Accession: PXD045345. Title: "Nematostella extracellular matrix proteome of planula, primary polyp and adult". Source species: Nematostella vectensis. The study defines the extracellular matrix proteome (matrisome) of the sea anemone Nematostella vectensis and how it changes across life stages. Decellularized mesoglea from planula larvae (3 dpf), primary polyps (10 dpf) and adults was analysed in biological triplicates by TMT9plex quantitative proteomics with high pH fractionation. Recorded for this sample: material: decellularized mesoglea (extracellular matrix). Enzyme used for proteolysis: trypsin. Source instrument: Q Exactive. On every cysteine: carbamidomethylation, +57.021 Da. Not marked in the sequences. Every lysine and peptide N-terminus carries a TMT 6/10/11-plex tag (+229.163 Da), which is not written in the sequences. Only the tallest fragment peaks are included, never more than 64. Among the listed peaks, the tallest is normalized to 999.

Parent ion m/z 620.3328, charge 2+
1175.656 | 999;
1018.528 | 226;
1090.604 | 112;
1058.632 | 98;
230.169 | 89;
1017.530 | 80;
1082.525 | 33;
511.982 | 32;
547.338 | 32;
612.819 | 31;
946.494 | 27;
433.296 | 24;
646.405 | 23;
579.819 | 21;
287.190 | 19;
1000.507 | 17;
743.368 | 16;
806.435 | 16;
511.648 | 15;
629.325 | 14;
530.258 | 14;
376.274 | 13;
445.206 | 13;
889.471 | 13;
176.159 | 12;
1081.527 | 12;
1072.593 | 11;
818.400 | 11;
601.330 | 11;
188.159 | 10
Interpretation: GM(+15.99)CVNGK
Probability: 90%
Modified residues: oxidation on M2 | Calculated monoisotopic mass: 1238.6517 Da | Backbone bonds with an ion: 6 of 6 | Taxon: Nematostella vectensis | Precursor neutral mass: 1238.651 Da | Order not shown by the fragments: none
Marked peaks: intact tag = 230.169 | b1 = 287.190 | y1 = 376.274 | y2 = 433.296 | b3-CH4SO = 530.258 | y3 = 547.338 | b4-CH4SO = 629.325 | y4 = 646.405 | b5-CH4SO = 743.368 | y5 = 806.435 | y6-CH4SO = 889.471